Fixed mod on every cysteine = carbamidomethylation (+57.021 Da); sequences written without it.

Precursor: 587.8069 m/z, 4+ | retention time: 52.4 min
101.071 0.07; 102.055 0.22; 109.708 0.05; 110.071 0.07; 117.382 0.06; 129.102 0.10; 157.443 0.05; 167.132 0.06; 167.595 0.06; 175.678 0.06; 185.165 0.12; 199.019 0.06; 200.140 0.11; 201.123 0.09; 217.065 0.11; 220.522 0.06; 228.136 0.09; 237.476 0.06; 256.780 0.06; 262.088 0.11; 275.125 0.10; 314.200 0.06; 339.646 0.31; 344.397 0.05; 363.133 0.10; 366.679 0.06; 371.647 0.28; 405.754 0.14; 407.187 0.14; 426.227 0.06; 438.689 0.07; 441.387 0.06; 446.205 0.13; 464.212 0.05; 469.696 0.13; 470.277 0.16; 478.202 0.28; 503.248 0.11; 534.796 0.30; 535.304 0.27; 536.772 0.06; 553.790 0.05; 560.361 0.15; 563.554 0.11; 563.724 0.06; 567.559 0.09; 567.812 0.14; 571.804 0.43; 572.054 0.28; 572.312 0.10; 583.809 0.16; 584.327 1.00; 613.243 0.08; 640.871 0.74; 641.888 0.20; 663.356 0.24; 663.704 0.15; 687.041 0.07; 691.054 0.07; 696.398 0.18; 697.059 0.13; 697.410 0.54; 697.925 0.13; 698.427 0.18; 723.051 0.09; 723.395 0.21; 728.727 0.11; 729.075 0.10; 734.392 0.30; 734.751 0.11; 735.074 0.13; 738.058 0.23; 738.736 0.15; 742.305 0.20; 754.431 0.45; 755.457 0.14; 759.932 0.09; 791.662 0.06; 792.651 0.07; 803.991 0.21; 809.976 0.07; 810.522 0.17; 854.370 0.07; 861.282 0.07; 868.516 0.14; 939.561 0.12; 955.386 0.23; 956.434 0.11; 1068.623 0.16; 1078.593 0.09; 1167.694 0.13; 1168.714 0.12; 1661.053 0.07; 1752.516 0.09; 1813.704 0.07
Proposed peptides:
1) M(+15.99)NVDHEVNLLVEEIHRLGSK | confident
Modifications: oxidation on M1
Calculated mass: 2347.1954 Da
Mass error: +1.3 ppm
Intensity explained: 40%
Bond coverage: 14 of 19
Organism: Homo sapiens
Observed mass: 2347.198 Da
Ion assignments:
560.361: y5
697.410: y6
405.754: y7^2
470.277: y8^2
534.796: y9^2
584.327: y10^2
640.871: y11^2
754.431: y13^2
663.356: y17^3
734.392: y19^3
262.088: b2
613.243: b5
371.647: b6^2
955.386: b8
478.202: b8^2
129.102: y1-H2O
363.133: b6-NH3^2
469.696: b8-NH3^2
102.055: immonium E
110.071: immonium H

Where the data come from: The sample was sourced from Homo sapiens. The enzyme used for digestion was trypsin. The method of fragmentation was HCD.